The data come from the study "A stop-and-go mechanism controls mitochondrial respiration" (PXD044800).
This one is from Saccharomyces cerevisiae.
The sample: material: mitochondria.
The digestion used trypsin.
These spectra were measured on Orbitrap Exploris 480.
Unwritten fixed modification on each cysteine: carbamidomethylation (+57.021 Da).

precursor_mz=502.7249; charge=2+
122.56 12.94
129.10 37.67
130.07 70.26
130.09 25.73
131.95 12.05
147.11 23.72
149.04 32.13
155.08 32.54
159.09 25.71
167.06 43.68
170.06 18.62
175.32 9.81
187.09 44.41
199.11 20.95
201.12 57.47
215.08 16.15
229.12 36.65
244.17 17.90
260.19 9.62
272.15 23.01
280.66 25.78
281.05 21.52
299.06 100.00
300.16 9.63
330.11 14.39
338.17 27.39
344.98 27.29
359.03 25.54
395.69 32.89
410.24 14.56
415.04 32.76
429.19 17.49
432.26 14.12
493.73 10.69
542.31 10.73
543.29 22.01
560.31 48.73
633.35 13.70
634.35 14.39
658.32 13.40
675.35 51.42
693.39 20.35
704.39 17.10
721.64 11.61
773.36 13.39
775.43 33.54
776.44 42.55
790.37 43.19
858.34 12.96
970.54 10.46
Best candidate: (fo)-WDDQREK
ID confidence: medium, 80%
Competing matches: something unlisted - very low, 20%
Measured neutral mass: 1003.435 Da
Matched peaks:
y1-H2O+ 129.10
y1-NH3+ 130.09
y1+ 147.11
imm(W) 159.09
a1+ 187.09
b1+ 215.08
y4-NH3++ 272.15
y4++ 280.66
b2+ 330.11
y5++ 338.17
y6++ 395.69
y3+ 432.26
p-H2O++ 493.73
y4-H2O+ 542.31
y4-NH3+ 543.29
y4+ 560.31
y5-NH3+ 658.32
y5+ 675.35
y6-NH3+ 773.36
y6+ 790.37
b6+ 858.34